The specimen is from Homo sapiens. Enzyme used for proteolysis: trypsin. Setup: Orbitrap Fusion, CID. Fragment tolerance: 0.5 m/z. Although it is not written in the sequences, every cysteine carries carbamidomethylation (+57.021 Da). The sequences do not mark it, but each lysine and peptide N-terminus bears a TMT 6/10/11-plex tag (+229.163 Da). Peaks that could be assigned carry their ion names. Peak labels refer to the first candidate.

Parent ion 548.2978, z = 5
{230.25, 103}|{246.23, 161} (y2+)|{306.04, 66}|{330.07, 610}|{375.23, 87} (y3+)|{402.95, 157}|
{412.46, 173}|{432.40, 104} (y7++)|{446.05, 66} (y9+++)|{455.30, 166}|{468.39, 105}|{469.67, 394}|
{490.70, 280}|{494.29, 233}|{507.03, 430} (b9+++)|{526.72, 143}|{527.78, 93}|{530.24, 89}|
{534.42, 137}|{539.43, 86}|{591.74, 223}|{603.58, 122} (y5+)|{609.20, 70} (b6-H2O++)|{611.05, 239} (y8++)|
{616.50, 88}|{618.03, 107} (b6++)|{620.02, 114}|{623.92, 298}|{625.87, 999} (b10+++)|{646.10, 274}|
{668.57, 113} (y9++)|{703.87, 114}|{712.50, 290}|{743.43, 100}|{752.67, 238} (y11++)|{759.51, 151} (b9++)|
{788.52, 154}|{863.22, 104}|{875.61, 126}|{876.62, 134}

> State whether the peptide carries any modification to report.
No.

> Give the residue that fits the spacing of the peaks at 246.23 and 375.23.
Spacing 129.00 -> glutamate (E), residue mass 129.04.

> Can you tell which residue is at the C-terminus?
Arginine (R)

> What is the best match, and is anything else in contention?
KREDCSPADKPYIDEAR
Confidence in the match: confident, 99%
Runners-up: none found

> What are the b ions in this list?
b6, b9 and b10.

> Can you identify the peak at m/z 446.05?
m/z 446.05 is due to y9+++, that is, the last 9 residues (DKPYIDEAR), charge 3+.